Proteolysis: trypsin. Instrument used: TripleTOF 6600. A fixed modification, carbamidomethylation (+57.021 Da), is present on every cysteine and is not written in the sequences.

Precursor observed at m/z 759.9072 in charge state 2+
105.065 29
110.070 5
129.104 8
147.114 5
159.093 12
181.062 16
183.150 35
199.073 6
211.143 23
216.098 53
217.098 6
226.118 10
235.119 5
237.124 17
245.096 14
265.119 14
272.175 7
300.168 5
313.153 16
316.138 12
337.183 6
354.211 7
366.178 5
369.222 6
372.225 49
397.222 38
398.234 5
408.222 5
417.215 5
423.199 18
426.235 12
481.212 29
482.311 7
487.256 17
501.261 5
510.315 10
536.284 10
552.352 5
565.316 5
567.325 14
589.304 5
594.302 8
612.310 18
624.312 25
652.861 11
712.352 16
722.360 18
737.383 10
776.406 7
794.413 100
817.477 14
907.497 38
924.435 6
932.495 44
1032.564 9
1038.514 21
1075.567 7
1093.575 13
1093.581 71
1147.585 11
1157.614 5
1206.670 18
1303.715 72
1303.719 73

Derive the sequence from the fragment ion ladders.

The 2+ precursor at m/z 759.9072 corresponds to a neutral mass of 1517.800 Da.

The y-ion series, read from the C-terminus, with a start of 19.018 (water plus a proton):
y1 147.114: +128.096 = K
y3 372.225: +225.111 = a gap that fits P + Q (order open)
y4 487.256: +115.031 = D
y5 624.312: +137.056 = H
y6 737.383: +113.071 = L/I
y7 794.413: +57.030 = G
y8 907.497: +113.084 = L/I
y9 1093.581: +186.084 = W
y10 1206.670: +113.089 = L/I
y11 1303.715: +97.045 = P
Beyond the last y ion, up to the whole peptide (MH+): 215.09 = a gap that fits N + T, or Q + S (order open)

b series, N-terminal residue first, counted from a proton (1.007):
b2 216.098: +215.091 = a gap that fits N + T, or Q + S (order open)
b3 313.153: +97.055 = P
b4 426.235: +113.082 = L/I
b5 612.310: +186.075 = W
b ion 1032.564: +420.254 = a gap of unknown composition
b ion 1147.585: +115.021 = D
Last b -> MH+ - H2O (whole peptide): 353.21 = a gap of unknown composition

Combined: {215.091}PLWLGLHD{225.111}K. These steps give only the mass of each gap. Mass does not tell L from I, so L stands for either.

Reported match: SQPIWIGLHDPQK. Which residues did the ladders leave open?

215.091 = SQ (calculated 215.091)
225.111 = PQ (calculated 225.111)
Calculated mass 1517.799 Da; observed 1517.800 Da.

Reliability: 0.99
Ions assigned: 110.070: Imm-H, 147.114: y1, 159.093: Imm-W, 183.150: internal-PI-CO, 199.073: b2-NH3, 211.143: internal-PI, 216.098: b2, 226.118: internal-QP, 313.153: b3, 366.178: internal-LHD, 372.225: y3, 397.222: internal-PIW, 408.222: b4-H2O, 423.199: internal-GLHD, 426.235: b4, 487.256: y4, 594.302: b5-H2O, 612.310: b5, 624.312: y5, 737.383: y6, 776.406: y7-H2O, 794.413: y7, 907.497: y8, 1032.564: b9, 1075.567: y9-H2O, 1093.581: y9, 1147.585: b10, 1206.670: y10, 1303.715: y11